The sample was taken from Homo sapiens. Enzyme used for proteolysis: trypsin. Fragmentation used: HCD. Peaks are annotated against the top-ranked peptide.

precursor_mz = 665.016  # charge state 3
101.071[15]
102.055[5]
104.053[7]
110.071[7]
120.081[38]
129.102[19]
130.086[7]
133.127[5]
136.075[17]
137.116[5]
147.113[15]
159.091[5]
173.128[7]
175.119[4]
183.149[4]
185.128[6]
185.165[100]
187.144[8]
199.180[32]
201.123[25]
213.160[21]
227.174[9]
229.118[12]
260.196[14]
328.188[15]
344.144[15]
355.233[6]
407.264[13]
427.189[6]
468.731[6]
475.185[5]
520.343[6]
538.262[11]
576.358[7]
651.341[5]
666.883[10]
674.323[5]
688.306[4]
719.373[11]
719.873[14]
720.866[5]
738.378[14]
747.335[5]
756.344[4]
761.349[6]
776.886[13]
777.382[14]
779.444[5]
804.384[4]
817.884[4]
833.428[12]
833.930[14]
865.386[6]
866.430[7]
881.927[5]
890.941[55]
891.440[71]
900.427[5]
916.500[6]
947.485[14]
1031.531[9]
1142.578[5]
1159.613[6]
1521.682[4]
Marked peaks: 147.113 is y_1 | 260.196 is y_2 | 407.264 is y_3 | 520.343 is y_4 | 779.444 is y_6 | 916.500 is y_7 | 1031.531 is y_8 | 719.373 is y_11 2+ | 776.886 is y_12 2+ | 833.428 is y_13 2+ | 890.941 is y_14 2+ | 947.485 is y_15 2+ | 213.160 is b_2 | 328.188 is b_3 | 129.102 is y_1-H2O | 130.086 is y_1-NH3 | 881.927 is y_14-H2O 2+ | 185.165 is a_2 | 201.123 is internal ID-CO | 229.118 is internal ID | 344.144 is internal DLD | 475.185 is internal DLDM | 104.053 is M immonium | 110.071 is H immonium | 120.081 is F immonium | 719.873 is y_11 2+ iso1 | 777.382 is y_12 2+ iso1 | 833.930 is y_13 2+ iso1 | 891.440 is y_14 2+ iso1
Assignment: VIDLDMFKDHC(cam)VLFLK - very strong, 99%
Formula: C92H145N21O24S2 | Theoretical neutral mass: 1992.0213 Da | Share of listed intensity explained: 69% | Source protein: Prolyl endopeptidase-like (PREPL, Q4J6C6) | Protein positions: 349-364 | Protein's organism: Homo sapiens | Neutral mass: 1992.026 Da